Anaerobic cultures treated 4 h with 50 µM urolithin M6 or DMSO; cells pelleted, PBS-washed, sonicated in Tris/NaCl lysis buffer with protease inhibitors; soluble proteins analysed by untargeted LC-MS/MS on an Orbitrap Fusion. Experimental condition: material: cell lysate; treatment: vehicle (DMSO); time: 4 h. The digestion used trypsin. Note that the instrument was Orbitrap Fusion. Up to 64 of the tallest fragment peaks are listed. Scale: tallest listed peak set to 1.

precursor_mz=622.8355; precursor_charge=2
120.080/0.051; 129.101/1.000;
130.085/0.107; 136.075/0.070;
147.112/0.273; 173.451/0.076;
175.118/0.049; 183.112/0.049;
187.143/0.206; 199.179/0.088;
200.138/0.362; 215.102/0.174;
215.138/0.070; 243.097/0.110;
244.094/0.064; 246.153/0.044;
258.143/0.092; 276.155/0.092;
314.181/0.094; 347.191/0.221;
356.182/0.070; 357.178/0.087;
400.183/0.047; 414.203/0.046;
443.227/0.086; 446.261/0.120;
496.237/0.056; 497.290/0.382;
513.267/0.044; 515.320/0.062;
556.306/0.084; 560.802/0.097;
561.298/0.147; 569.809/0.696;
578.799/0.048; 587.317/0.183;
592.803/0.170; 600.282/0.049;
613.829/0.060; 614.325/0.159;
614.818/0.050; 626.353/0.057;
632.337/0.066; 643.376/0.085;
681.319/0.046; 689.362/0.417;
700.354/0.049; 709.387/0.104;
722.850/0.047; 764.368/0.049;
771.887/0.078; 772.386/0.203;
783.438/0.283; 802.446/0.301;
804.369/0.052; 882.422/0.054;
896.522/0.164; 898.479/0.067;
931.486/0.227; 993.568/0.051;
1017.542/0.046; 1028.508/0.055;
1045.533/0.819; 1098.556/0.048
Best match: AKNELGWVAEK, near certain, 99%
Formula: C56H89N15O17
Error: +0.3 ppm
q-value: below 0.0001
From protein: UDP-glucose 4-epimerase (galE, C0D9F1)
Position in protein: 307-317
Protein's organism: [Clostridium] asparagiforme
Precursor neutral mass: 1243.656 Da
Peak assignments:
129.101 → y1-H2O
130.085 → y1-NH3
147.112 → y1
183.112 → b2-NH3
200.138 → b2
244.094 → int NE
258.143 → y2-H2O
276.155 → y2
314.181 → b3
347.191 → y3
357.178 → int NEL
443.227 → b4
446.261 → y4
556.306 → b5
578.799 → y10-NH3^2
587.317 → y10^2
613.829 → parent-H2O^2
614.325 → parent-NH3^2
632.337 → y5
689.362 → y6
802.446 → y7
898.479 → b8
931.486 → y8
1028.508 → y9-NH3
1045.533 → y9
1098.556 → b10